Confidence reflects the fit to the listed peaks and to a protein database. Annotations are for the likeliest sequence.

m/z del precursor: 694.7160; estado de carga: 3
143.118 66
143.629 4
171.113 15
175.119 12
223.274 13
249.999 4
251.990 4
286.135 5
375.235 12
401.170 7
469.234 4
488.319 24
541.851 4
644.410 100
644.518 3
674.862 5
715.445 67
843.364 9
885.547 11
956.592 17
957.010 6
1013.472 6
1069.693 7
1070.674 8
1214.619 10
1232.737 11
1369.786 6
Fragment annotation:
143.118 a_2+
171.113 b_2+
175.119 y_1+
286.135 b_3+
375.235 y_3+
401.170 b_4+
488.319 y_4+
644.410 y_6+
715.445 y_7+
885.547 y_8+
956.592 y_9+
1013.472 b_9+
1069.693 y_10+
1232.737 y_11+
1369.786 y_12+
Suggested sequence: GIDDIAQHYLAK[+42.0106]AGVLTVR (confidence 0.90)
Monoisotopic mass: 2081.1269 Da | Error: -0.4 ppm | Explained intensity: 83% | Bond coverage: 13 of 18 | Species: Nitrososphaera viennensis | Residues the ladder does not order: G1-I2, I5-Q7, G14-V15, T17-V18

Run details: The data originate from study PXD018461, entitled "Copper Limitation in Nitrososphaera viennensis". The analysed material came from Nitrososphaera viennensis EN76. Sample conditions: strain: EN76; material: cells; treatment: copper limitation (TETA chelator); time: 13 days; extract: TRIzol protein extract. Cleaved with trypsin. Measurements were performed with Q Exactive Plus as the instrument. Fragment m/z values are singly charged equivalents where a charge could be assigned, and as recorded otherwise.